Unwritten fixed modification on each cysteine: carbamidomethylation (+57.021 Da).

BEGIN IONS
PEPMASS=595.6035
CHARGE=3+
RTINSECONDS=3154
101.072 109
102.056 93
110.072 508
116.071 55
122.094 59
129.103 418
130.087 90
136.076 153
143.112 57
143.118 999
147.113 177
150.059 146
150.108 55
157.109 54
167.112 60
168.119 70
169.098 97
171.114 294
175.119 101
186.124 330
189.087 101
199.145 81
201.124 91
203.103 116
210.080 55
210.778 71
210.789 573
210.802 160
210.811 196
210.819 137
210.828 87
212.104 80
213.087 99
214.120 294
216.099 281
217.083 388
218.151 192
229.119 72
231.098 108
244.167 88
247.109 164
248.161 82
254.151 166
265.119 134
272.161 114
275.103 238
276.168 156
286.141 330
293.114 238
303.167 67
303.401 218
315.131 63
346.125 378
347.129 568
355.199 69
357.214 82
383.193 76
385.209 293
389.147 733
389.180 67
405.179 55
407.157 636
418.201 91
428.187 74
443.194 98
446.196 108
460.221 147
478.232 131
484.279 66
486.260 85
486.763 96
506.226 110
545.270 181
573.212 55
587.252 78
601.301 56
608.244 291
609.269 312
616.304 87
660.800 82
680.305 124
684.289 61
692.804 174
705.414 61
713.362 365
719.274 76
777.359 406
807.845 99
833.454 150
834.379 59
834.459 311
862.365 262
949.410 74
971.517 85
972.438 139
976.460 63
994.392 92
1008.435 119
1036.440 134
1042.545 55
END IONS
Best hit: GLTEPNHGSDPAGM(ox)ETR
ID confidence: 0.99
Also possible: none close
Precursor error: +5.1 ppm
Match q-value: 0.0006
Protein: glutaryl-CoA dehydrogenase (ETF) (152078_at, Q9VMC6)
Protein positions: 159-175
Neutral mass: 1783.789 Da
Fragment ions: 175.12 y(1), 276.17 y(2), 609.27 y(5), 680.31 y(6), 777.36 y(7), 389.18 y(7)++, 1036.44 y(10), 587.25 y(11)++, 692.80 y(13)++, 807.85 y(15)++, 171.11 b(2), 272.16 b(3), 1008.44 b(10), 157.11 y(1)-H2O, 545.27 y(5)-CH4SO, 616.30 y(6)-CH4SO, 713.36 y(7)-CH4SO, 972.44 y(10)-CH4SO, 660.80 y(13)-CH4SO++, 684.29 y(13)-NH3++, 254.15 b(3)-H2O, 383.19 b(4)-H2O, 143.12 a(2), 244.17 a(3), 608.24 internal PNHGSD, 102.06 E immonium, 110.07 H immonium

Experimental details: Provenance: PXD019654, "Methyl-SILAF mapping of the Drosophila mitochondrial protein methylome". Species: Drosophila melanogaster. The protein sample was treated with trypsin for digestion. MS/MS fragmentation: HCD.